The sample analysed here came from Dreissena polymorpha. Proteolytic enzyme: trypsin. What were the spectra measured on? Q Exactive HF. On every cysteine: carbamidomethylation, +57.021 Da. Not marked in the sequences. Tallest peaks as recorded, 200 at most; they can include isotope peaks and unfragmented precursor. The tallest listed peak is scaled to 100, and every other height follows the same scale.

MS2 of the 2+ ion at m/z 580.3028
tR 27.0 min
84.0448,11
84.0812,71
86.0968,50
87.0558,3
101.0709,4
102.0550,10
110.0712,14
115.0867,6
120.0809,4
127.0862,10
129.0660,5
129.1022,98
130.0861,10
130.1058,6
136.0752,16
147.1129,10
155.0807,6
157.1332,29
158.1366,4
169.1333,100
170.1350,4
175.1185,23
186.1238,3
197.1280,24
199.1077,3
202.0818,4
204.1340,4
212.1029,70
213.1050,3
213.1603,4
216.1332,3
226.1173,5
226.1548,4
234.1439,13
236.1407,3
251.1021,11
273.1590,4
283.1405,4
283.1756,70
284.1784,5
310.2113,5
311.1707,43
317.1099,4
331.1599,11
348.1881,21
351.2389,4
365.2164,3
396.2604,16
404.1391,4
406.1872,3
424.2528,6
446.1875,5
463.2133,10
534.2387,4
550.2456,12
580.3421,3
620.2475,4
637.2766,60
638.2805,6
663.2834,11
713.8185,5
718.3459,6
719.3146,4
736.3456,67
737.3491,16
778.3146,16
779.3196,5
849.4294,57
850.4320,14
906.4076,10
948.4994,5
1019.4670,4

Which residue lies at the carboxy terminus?
Lysine, symbol K.

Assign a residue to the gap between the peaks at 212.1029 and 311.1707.
Between the peaks lies a gap of 99.0678, matching valine (V), for which the residue mass is 99.0684.

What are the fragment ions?
  169.13 int. PV-CO
  129.10 y1-H2O
  84.08 imm. K-NH3
  283.18 a4
  212.10 b3
  736.35 y7
  637.28 y6
  849.43 y8
  86.10 imm. L/I
  311.17 b4
  197.13 int. PV
  348.19 y3
  737.35 y7 isotope
  396.26 a5
  850.43 y8 isotope
  234.14 y2
  550.25 y5
  331.16 y3-NH3
  463.21 y4
  127.09 int. GP-CO
  147.11 y1
  130.09 y1-NH3
  424.25 b5
  155.08 int. GP
  638.28 y6 isotope
  130.11 y1-H2O isotope
  310.21 int. PVI
  284.18 a4 isotope
  948.50 y9
  446.19 y4-NH3
  719.31 y7-NH3
  213.16 int. VI
  317.11 int. SDN
  202.08 int. NS
  170.14 int. PV-CO isotope
  620.25 y6-NH3
  404.14 int. SSDN
  216.13 y2-H2O
  87.06 a2
  213.11 b3 isotope

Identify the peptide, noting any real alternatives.
GGPVIVSSDNSK
Match confidence: 99%
Other candidates: none in contention

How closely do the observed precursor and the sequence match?
theoretical_mz=580.3013; error=+2.6 ppm.

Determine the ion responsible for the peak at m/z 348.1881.
The ion at m/z 348.1881 is y3, corresponding to the last 3 residues (NSK), charge 1+.